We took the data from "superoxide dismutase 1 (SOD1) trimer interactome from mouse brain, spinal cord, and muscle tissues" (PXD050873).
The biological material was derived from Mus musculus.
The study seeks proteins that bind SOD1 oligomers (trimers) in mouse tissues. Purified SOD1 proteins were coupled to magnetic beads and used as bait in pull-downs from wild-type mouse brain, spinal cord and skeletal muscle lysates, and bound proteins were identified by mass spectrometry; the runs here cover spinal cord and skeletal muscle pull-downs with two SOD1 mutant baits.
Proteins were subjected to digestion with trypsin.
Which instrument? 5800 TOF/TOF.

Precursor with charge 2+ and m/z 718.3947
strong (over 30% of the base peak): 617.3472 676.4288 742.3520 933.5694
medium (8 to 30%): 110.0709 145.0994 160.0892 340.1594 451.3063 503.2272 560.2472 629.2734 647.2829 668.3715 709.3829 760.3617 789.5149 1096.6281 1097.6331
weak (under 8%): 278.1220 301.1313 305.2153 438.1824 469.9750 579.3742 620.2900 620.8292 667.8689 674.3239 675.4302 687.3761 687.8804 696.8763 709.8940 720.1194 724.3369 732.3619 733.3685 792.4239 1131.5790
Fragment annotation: no ion series assigned
ID: no reliable match